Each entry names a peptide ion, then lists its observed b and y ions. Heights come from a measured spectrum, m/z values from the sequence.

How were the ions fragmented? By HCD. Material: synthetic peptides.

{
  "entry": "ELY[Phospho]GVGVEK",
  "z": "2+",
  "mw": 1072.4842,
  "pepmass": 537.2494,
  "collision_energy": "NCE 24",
  "peak_list": {"147.113": [12, "y_1"], "243.134": [6, "b_2"], "276.155": [37, "y_2"], "375.224": [7, "y_3"], "416.186": [10, "y_7(2+)"], "432.245": [100, "y_4"], "472.728": [9, "y_8(2+)"], "486.164": [2, "b_3"], "531.314": [10, "y_5"], "588.335": [33, "y_6"], "642.253": [1, "b_5"], "798.343": [1, "b_7"], "831.365": [52, "y_7"], "944.449": [1, "y_8"]}
}

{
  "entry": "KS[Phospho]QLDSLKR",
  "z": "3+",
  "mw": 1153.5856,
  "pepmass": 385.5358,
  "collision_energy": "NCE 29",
  "peak_list": {"175.119": [60, "y_1"], "208.653": [14, "y_3(2+)"], "252.169": [92, "y_4(2+)"], "303.214": [93, "y_2"], "309.682": [17, "y_5(2+)"], "366.224": [13, "y_6(2+)"], "416.298": [43, "y_3"], "424.159": [7, "b_3"], "503.330": [100, "y_4"], "618.357": [100, "y_5"], "652.270": [9, "b_5"], "731.441": [31, "y_6"]}
}

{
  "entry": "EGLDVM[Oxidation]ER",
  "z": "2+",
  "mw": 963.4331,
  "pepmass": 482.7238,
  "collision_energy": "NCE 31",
  "peak_list": {"175.119": [20, "y_1"], "187.071": [17, "b_2"], "275.636": [6, "y_4(2+)"], "304.162": [27, "y_2"], "333.150": [2, "y_5(2+)"], "389.692": [5, "y_6(2+)"], "415.182": [2, "b_4"], "451.197": [77, "y_3"], "550.265": [55, "y_4"], "665.292": [100, "y_5"], "778.376": [11, "y_6"], "835.398": [10, "y_7"]}
}

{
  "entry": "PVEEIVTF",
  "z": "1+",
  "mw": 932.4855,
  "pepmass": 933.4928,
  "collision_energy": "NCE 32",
  "peak_list": {"197.128": [19, "b_2"], "267.134": [3, "y_2"], "326.171": [31, "b_3"], "455.214": [100, "b_4"], "568.298": [43, "b_5"], "667.366": [11, "b_6"], "768.414": [2, "b_7"]}
}

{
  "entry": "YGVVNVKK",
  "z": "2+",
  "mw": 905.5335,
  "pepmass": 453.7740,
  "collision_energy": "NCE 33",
  "peak_list": {"147.113": [23, "y_1"], "221.092": [60, "b_2"], "275.208": [38, "y_2"], "294.197": [3, "y_5(2+)"], "320.160": [16, "b_3"], "343.732": [5, "y_6(2+)"], "372.242": [7, "y_7(2+)"], "374.276": [16, "y_3"], "419.229": [1, "b_4"], "488.319": [37, "y_4"], "533.272": [3, "b_5"], "587.388": [64, "y_5"], "632.340": [2, "b_6"], "686.456": [27, "y_6"], "743.477": [100, "y_7"]}
}

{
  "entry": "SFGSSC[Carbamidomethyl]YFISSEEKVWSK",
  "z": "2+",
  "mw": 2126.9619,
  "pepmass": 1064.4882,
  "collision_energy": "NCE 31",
  "peak_list": {"147.113": [12, "y_1"], "234.145": [38, "y_2"], "235.108": [23, "b_2"], "292.129": [16, "b_3"], "379.161": [10, "b_4"], "420.224": [51, "y_3"], "519.293": [25, "y_4"], "626.224": [6, "b_6"], "647.388": [20, "y_5"], "776.430": [13, "y_6"], "789.287": [9, "b_7"], "831.895": [8, "y_13(2+)"], "875.411": [12, "y_14(2+)"], "905.473": [9, "y_7"], "918.927": [13, "y_15(2+)"], "936.356": [5, "b_8"], "947.438": [27, "y_16(2+)"], "992.505": [32, "y_8"], "1049.440": [6, "b_9"], "1079.537": [100, "y_9"], "1192.621": [57, "y_10"], "1339.689": [65, "y_11"], "1502.753": [29, "y_12"], "1662.783": [18, "y_13"], "1708.752": [8, "b_15"], "1749.815": [11, "y_14"]}
}

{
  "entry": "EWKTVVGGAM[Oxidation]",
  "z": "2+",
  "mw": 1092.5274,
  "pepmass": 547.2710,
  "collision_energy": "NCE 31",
  "peak_list": {"166.053": [100, "y_1"], "237.090": [30, "y_2"], "294.112": [11, "y_3"], "316.129": [3, "b_2"], "351.133": [45, "y_4"], "444.224": [2, "b_3"], "450.202": [15, "y_5"], "545.272": [3, "b_4"], "549.270": [2, "y_6"], "644.340": [4, "b_5"], "650.318": [3, "y_7"], "743.409": [7, "b_6"], "778.413": [14, "y_8"], "800.430": [2, "b_7"], "857.452": [2, "b_8"], "928.489": [6, "b_9"]}
}

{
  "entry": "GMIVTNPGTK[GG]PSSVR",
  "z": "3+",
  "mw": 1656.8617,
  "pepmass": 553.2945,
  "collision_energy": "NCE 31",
  "peak_list": {"175.119": [3, "y_1"], "189.069": [15, "b_2"], "273.156": [3, "y_5(2+)"], "302.153": [11, "b_3"], "361.219": [1, "y_3"], "394.225": [2, "y_6(2+)"], "401.222": [2, "b_4"], "444.749": [1, "y_7(2+)"], "448.251": [2, "y_4"], "473.259": [3, "y_8(2+)"], "521.786": [100, "y_9(2+)"], "545.304": [38, "y_5"], "578.807": [14, "y_10(2+)"], "616.312": [4, "b_6"], "629.331": [11, "y_11(2+)"], "678.865": [11, "y_12(2+)"], "713.365": [1, "b_7"], "735.407": [5, "y_13(2+)"], "787.442": [6, "y_6"], "888.490": [4, "y_7"], "945.511": [6, "y_8"], "1042.564": [28, "y_9"], "1156.607": [3, "y_10"], "1257.655": [3, "y_11"]}
}

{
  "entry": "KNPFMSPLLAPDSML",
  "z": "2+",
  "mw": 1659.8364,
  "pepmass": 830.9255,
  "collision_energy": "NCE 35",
  "peak_list": {"132.102": [5, "y_1"], "243.145": [11, "b_2"], "263.142": [24, "y_2"], "340.198": [3, "b_3"], "350.174": [9, "y_3"], "401.699": [5, "b_7(2+)"], "458.241": [5, "b_8(2+)"], "465.201": [4, "y_4"], "487.266": [7, "b_4"], "514.784": [5, "b_9(2+)"], "550.302": [4, "b_10(2+)"], "562.254": [100, "y_5"], "618.307": [16, "b_5"], "633.291": [30, "y_6"], "705.339": [20, "b_6"], "802.392": [4, "b_7"], "915.476": [31, "b_8"], "956.512": [4, "y_9"], "1028.560": [31, "b_9"], "1043.544": [2, "y_10"], "1099.597": [70, "b_10"], "1398.709": [4, "b_13"]}
}

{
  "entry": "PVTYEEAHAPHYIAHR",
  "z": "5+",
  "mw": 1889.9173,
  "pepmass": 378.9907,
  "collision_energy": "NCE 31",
  "peak_list": {"156.593": [3, "y_2(2+)"], "175.119": [68, "y_1"], "197.128": [67, "b_2"], "248.653": [4, "y_4(2+)"], "298.176": [71, "b_3"], "298.496": [4, "y_7(3+)"], "312.178": [28, "y_2"], "330.185": [9, "y_5(2+)"], "367.862": [15, "y_9(3+)"], "383.215": [98, "y_3"], "391.541": [5, "y_10(3+)"], "398.714": [44, "y_6(2+)"], "447.241": [26, "y_7(2+)"], "461.239": [12, "b_4"], "482.759": [11, "y_8(2+)"], "496.299": [100, "y_4"], "531.923": [3, "y_13(3+)"], "551.289": [10, "y_9(2+)"], "586.807": [3, "y_10(2+)"], "590.282": [7, "b_5"], "651.329": [3, "y_11(2+)"], "659.362": [79, "y_5"], "715.850": [5, "y_12(2+)"], "796.421": [13, "y_6"], "893.474": [49, "y_7"], "964.511": [13, "y_8"]}
}

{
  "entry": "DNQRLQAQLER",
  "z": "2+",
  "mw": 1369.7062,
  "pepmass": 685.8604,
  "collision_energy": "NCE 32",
  "peak_list": {"175.119": [21, "y_1"], "230.077": [2, "b_2"], "304.162": [3, "y_2"], "358.136": [1, "b_3"], "417.246": [3, "y_3"], "477.741": [2, "b_8(2+)"], "507.296": [2, "y_8(2+)"], "514.237": [4, "b_4"], "545.304": [3, "y_4"], "571.325": [3, "y_9(2+)"], "616.341": [9, "y_5"], "627.321": [2, "b_5"], "628.347": [100, "y_10(2+)"], "744.400": [8, "y_6"], "755.379": [5, "b_6"], "826.417": [3, "b_7"], "857.484": [12, "y_7"], "954.475": [7, "b_8"], "1067.559": [4, "b_9"], "1196.602": [11, "b_10"]}
}